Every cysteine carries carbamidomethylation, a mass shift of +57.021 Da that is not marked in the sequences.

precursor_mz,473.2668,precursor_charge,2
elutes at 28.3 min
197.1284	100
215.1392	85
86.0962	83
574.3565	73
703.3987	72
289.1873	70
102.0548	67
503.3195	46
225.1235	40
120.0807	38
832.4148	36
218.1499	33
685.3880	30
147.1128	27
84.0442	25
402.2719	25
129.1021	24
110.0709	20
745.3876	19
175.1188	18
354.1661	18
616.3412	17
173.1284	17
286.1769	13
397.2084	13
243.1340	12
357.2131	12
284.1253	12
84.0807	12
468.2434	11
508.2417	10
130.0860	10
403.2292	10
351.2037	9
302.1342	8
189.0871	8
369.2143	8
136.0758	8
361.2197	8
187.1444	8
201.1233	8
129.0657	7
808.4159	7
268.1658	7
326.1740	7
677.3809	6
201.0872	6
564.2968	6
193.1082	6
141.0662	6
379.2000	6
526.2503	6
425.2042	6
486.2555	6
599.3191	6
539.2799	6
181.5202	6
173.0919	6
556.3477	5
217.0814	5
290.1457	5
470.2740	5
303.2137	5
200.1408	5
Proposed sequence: ELEATIAAK (0.99)
PTMs: none
Chemical formula: C41H72N10O15
Theoretical neutral mass: 944.5179 Da
Mass error: +1.3 ppm
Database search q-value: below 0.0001
Source protein: Lectin family protein (TGME49_258950, S8F149)
Order taken from the database: E1-L2
Identified fragments: 84.0442 [Imm-E-H2O], 84.0807 [Imm-K-NH3], 86.0962 [Imm-L/I], 102.0548 [a1], 129.1021 [y1-H2O], 130.0860 [y1-NH3], 147.1128 [y1], 173.0919 [int(AT)], 200.1408 [y2-H2O], 201.0872 [int(EA)], 201.1233 [y2-NH3], 215.1392 [a2], 218.1499 [y2], 225.1235 [b2-H2O], 243.1340 [b2], 268.1658 [int(ATI-H2O)], 284.1253 [int(EAT-H2O)], 286.1769 [int(ATI)], 289.1873 [y3], 302.1342 [int(EAT)], 354.1661 [b3-H2O], 357.2131 [int(ATIA)], 402.2719 [y4], 425.2042 [b4-H2O], 503.3195 [y5], 526.2503 [b5-H2O], 556.3477 [y6-H2O], 574.3565 [y6], 685.3880 [y7-H2O], 703.3987 [y7]

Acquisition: Source species: Toxoplasma gondii ME49. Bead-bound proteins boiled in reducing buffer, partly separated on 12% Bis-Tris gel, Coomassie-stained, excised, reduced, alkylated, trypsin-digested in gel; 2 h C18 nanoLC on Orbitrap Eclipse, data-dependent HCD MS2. Conditions of this sample: strain: ME49; extract: in-gel tryptic digest. Proteolysis: trypsin. Instrument used: Orbitrap Eclipse.